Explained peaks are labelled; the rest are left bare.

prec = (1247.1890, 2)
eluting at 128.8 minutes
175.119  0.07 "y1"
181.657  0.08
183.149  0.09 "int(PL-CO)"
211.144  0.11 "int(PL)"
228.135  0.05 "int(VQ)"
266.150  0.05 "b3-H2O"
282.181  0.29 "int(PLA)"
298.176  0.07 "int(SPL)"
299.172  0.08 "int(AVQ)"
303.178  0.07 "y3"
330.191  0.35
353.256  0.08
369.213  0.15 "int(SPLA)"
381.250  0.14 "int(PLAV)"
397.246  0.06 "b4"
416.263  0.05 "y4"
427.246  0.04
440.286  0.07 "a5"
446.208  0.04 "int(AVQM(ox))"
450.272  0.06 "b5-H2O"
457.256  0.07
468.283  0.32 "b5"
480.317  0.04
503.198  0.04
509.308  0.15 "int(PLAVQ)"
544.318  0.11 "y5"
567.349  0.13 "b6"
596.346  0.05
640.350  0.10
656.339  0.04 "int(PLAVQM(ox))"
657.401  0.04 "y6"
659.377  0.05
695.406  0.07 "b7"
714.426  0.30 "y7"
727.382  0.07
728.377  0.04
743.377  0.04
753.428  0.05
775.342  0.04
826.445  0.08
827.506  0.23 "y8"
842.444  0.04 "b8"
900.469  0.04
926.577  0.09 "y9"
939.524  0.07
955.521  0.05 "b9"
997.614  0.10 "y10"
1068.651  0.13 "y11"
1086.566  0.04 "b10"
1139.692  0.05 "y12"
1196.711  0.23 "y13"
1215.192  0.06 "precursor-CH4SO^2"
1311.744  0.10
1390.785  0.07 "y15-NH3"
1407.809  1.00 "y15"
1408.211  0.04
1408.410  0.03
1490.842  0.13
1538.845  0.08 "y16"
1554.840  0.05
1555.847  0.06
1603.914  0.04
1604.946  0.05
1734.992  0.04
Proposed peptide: VSPLAVQM(ox)IMPNGAAAVIGLQLGAR
Reliability: 70%
Alternative assignments: VSPLAVQMIM(ox)PNGAAAVIGLQLGAR (prob. 25%)
The peaks do not settle the modification site.
From protein: 3-oxoacyl-[acyl-carrier-protein] synthase 1 (kasA, P9WQD9)
Organism: Mycobacterium tuberculosis

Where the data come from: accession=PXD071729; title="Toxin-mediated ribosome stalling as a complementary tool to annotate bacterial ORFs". Source species: Mycobacterium tuberculosis H37Rv. Digested with trypsin. Source instrument: Orbitrap Eclipse.